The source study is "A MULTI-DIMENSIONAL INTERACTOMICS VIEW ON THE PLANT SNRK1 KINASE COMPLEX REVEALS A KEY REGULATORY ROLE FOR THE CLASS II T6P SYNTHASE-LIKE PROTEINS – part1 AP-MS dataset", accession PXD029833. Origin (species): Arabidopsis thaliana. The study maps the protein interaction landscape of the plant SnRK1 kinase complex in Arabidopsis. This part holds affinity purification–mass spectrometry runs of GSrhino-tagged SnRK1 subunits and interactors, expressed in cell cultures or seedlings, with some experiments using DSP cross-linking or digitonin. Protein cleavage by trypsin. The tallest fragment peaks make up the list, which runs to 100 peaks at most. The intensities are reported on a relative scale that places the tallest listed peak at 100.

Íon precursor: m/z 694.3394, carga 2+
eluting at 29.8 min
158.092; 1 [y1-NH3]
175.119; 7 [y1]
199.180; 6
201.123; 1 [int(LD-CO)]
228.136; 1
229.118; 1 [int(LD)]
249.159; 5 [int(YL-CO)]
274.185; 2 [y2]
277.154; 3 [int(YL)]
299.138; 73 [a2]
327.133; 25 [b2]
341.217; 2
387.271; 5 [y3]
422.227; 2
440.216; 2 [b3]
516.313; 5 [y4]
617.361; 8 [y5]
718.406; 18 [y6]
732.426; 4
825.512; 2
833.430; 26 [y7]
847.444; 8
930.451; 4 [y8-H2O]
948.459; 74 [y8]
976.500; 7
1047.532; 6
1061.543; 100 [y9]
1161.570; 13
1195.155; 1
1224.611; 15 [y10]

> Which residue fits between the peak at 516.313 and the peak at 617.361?
Taking the difference yields 101.048, in agreement with threonine (T), residue mass 101.048.

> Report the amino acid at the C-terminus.
It is arginine (R).

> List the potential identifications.
YYLDDTTEIVR [firm]

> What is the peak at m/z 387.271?
m/z 387.271 = y3; the last 3 residues (IVR), charge 1+.